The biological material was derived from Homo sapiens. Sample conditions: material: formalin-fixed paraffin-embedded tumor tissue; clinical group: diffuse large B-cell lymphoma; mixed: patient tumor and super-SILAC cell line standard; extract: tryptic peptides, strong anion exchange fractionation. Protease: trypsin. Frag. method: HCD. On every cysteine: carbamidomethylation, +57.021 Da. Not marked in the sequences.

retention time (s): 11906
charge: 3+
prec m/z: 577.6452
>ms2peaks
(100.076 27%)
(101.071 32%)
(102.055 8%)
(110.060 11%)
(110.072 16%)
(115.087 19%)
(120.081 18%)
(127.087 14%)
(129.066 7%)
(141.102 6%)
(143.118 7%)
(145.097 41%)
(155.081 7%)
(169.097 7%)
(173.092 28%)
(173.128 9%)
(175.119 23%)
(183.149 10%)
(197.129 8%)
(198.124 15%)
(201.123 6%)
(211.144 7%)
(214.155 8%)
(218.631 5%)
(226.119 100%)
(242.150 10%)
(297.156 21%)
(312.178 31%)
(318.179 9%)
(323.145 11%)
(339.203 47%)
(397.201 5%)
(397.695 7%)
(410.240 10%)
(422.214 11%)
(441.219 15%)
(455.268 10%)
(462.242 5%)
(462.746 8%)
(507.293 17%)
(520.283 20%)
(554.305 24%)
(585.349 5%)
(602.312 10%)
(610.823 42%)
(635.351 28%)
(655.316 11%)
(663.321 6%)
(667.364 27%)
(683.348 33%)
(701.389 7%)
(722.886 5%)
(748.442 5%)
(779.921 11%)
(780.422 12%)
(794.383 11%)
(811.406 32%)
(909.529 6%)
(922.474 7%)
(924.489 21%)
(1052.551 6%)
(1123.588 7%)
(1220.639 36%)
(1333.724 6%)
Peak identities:
101.071  imm Q
102.055  imm E
110.072  imm H
141.102  internal PA-CO
145.097  a2+
155.081  b2-H2O+
169.097  internal PA
173.092  b2+
175.119  y1+
183.149  internal LP-CO
198.124  internal PQ-CO
211.144  internal LP
226.119  internal PQ
242.150  a3+
297.156  internal PAQ
312.178  y2+
339.203  internal PQL
397.201  y6-H2O++
397.695  y6-NH3++
410.240  internal QLPA
441.219  y3+
462.746  y7++
507.293  internal PQLPA
520.283  y13+++
554.305  y4+
602.312  y10-NH3++
610.823  y10++
635.351  internal PQLPAQ
667.364  y11++
683.348  y5+
722.886  y12-NH3++
779.921  y13++
780.422  y13++ iso1
794.383  y6-NH3+
811.406  y6+
924.489  y7+
1052.551  y8+
1123.588  y9+
1220.639  y10+
1333.724  y11+
First choice: ATPQLPAQLQELEHR
P(correct): 99%
Alternative assignments: none
Precursor error: +1.5 ppm
Matched intensity: 78%
Backbone bonds with an ion: 12 of 14
Protein match: Stimulated by retinoic acid gene 8 protein homolog (STRA8, Q7Z7C7)
Residues: 36-50
Neutral mass: 1729.914 Da
Order not fixed by the main ion series: A1-T2, P3-Q4